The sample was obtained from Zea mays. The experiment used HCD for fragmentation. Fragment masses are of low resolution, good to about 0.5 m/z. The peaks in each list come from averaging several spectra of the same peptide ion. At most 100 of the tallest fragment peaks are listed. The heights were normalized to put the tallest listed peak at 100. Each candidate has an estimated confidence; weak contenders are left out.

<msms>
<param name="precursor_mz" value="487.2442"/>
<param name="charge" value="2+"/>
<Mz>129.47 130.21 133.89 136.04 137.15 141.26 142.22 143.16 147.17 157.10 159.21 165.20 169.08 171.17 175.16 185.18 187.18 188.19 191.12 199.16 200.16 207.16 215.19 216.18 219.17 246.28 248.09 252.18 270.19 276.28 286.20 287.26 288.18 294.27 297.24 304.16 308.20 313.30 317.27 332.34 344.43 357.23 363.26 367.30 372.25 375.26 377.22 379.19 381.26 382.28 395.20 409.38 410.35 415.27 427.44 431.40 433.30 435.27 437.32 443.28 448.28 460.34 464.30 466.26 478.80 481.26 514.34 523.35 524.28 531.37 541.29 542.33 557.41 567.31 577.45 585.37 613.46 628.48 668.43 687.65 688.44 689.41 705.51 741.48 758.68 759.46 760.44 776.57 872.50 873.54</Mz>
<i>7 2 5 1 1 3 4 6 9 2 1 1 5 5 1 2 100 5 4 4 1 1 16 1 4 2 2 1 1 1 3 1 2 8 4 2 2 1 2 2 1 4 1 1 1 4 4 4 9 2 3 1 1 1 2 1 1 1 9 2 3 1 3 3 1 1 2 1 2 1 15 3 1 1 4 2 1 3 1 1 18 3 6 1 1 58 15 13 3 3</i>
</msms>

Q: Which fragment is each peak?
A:
147.17: y1 +K
294.27: y2 +F
381.26: y3 +S
541.29: y4 +C[Carbamidomethyl]
688.44: y5 +F
759.46: y6 +A
872.50: y7 +L
215.19: b2 +TL
286.20: b3 +A
130.21: y1-NH3
187.18: a2
382.28: y3 iso1
542.33: y4 iso1
689.41: y5 iso1
760.44: y6 iso1

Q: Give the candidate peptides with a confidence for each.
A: TLAFC[Carbamidomethyl]SFK
Match confidence: high
Other contenders: none in contention

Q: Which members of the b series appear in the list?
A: b2 and b3.

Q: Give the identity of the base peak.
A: It is a2 at m/z 187.18: the first 2 residues (TL), charge 1+, minus CO.

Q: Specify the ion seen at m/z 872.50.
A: m/z: 872.50 | Ion: y7 | Description: the last 7 residues (LAFCSFK), charge 1+

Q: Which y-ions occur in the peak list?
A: y1, y2, y3, y4, y5, y6 and y7.